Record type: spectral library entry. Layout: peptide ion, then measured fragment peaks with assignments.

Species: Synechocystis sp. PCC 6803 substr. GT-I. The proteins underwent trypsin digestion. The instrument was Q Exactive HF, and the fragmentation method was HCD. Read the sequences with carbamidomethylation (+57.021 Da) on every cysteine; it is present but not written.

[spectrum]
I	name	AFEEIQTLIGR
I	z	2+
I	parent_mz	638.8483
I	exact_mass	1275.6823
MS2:
191.118 = 100 a2;
687.415 = 83 y6;
219.113 = 63 b2;
1058.584 = 58 y9;
120.081 = 54 imm. F;
800.499 = 50 y7;
929.541 = 49 y8;
559.356 = 44 y5;
232.141 = 43 y2;
259.093 = 26 internal EE;
477.198 = 24 b4;
345.225 = 23 y3;
348.156 = 22 b3;
458.308 = 18 y4;
277.118 = 12 internal FE;
406.161 = 10 internal FEE;
670.391 = 10 y6-NH3;
175.119 = 8 y1;
1040.574 = 8 y9-H2O;
669.404 = 7 y6-H2O;
241.082 = 6 internal EE-H2O;
449.202 = 6 a4;
102.055 = 5 imm. E;
249.124 = 5 internal FE-CO;
979.525 = 5;
210.026 = 5;
199.181 = 5 internal LI-CO;
211.313 = 4;
911.531 = 4 y8-H2O;
562.289 = 4 a5;
372.176 = 4 internal EEI;
242.151 = 4 internal IQ;
231.098 = 4 internal EE-CO;
590.283 = 4 b5;
708.406 = 4;
912.521 = 4 y8-NH3;
354.165 = 4 internal EEI-H2O;
227.175 = 4 internal LI;
595.317 = 4;
765.453 = 3
Est. probability: 0.99